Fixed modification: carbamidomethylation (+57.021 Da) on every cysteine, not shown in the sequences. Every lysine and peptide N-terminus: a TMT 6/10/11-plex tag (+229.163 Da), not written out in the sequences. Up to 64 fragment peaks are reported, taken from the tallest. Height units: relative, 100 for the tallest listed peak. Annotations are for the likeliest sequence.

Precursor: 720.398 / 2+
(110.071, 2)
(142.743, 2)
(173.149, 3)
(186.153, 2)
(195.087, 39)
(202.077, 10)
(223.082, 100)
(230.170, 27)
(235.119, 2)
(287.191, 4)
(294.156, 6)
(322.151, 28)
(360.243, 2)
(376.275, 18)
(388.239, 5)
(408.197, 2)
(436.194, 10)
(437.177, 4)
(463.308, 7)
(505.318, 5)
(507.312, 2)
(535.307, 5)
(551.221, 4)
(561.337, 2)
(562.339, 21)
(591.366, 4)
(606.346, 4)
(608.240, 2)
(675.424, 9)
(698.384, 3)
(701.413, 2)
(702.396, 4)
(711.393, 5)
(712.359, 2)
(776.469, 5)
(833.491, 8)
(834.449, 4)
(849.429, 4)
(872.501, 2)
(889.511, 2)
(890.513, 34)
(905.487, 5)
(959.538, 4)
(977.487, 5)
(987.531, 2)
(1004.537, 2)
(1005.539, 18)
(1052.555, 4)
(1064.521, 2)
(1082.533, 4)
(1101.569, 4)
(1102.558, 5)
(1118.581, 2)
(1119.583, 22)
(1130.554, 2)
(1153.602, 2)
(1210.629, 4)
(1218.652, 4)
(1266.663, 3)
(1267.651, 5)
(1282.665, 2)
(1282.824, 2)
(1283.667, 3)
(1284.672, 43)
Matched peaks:
376.275	y1+ +K
463.308	y2+ +S
591.366	y3+ +Q
834.449	y5+ +DQ
905.487	y6+ +A
1052.555	y7+ +F
1153.602	y8+ +T
287.191	b1+ +G
388.239	b2+ +T
535.307	b3+ +F
606.346	b4+ +A
849.429	b6+ +DQ
977.487	b7+ +Q
1064.521	b8+ +S
701.413	y4-H2O+
702.396	y4-NH3+
360.243	a2+
507.312	a3+
711.393	prec-H2O++
230.170	tag ion
Possible sequences:
- GTFADQQSK (confidence 0.99)
Elemental formula: C57[13C]8H104N14[15N]2O20; Matched intensity: 21%; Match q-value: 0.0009; Observed mass: 1438.781 Da; Peptide ends: one end was not made by the enzyme

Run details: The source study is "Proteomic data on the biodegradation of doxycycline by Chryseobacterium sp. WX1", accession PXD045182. The material is from Chryseobacterium sp. P567. Cells lysed in 8 M urea/1% SDS with sonication, BCA quantified, reduced, alkylated, digested; peptides TMT-labelled, pooled, fractionated by high-pH C18 UPLC; fractions analysed on Orbitrap Exploris 480. Proteins were subjected to digestion with trypsin. Which instrument and fragmentation? Orbitrap Exploris 480 and HCD.